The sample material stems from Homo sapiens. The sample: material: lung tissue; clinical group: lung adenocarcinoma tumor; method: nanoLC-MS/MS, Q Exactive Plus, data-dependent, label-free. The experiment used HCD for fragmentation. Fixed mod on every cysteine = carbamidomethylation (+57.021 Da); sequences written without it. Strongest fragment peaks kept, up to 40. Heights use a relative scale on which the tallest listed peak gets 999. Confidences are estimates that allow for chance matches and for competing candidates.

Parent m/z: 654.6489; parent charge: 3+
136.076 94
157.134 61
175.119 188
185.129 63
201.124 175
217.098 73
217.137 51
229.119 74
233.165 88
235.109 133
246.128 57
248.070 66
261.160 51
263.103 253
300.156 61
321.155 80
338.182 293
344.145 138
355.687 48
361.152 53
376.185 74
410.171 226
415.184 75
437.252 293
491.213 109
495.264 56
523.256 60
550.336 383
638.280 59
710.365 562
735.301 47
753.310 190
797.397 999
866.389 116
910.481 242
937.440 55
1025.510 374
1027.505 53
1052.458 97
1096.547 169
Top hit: FDFIDDLADLSCLVYR
Confidence in the match: high, 99%
Modified residues: only the fixed ones
Chemical formula: C89H132N20O28S
Theoretical neutral mass: 1960.9241 Da
Precursor error: +0.4 ppm
Explained intensity: 96%
Cleavages seen: 14 of 15
Order not shown by the fragments: F1-D2
Fragment matches:
y1 175.12
y2 338.18
y3 437.25
y4 550.34
y5 710.37
y5²⁺ 355.69
y6 797.40
y7 910.48
y8 1025.51
y9 1096.55
b2 263.10
b3 410.17
b4 523.26
b5 638.28
b6 753.31
b7 866.39
b8 937.44
b9 1052.46
y2-NH3 321.16
b6-H2O 735.30
a2 235.11
a4 495.26
int(LA-CO) 157.13
int(LA) 185.13
int(LS) 201.12
int(ID) 229.12
int(FI-CO) 233.17
int(SC) 248.07
int(FI) 261.16
int(DLA) 300.16
int(IDD) 344.15
int(LSC) 361.15
int(DFI) 376.19
int(DDLA) 415.18
int(DFID) 491.21
imm Y 136.08